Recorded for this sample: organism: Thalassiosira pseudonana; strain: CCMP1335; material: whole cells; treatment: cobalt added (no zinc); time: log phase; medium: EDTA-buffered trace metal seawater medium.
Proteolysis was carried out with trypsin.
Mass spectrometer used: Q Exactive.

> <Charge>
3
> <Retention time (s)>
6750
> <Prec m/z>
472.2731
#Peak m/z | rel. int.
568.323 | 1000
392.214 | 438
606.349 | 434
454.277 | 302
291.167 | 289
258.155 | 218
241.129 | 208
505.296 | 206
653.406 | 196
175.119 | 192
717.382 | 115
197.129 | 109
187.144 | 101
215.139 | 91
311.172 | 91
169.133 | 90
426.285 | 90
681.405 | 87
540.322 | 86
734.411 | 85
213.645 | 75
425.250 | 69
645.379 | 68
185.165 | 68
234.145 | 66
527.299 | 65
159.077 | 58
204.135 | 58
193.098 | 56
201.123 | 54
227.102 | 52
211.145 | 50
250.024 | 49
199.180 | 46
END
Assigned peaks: 234.145: y2 | 291.167: y3 | 392.214: y4 | 505.296: y5 | 606.349: y6 | 734.411: y7 | 258.155: b2 | 454.277: b4 | 568.323: b5 | 681.405: b6 | 717.382: y7-NH3 | 241.129: b2-NH3 | 426.285: a4 | 540.322: a5 | 653.406: a6 | 159.077: int(TG) | 169.133: int(PV-CO) | 187.144: int(TL-CO) | 197.129: int(PV) | 215.139: int(TL) | 311.172: int(PVN)
Best match: TRPVNLQTLTGSK - 99%
PTMs: none
Chemical formula: C60H107N19O20
Error: +2.5 ppm
Intensity explained: 83%
Bond coverage: 9 of 12
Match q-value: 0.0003
Neutral mass: 1413.797 Da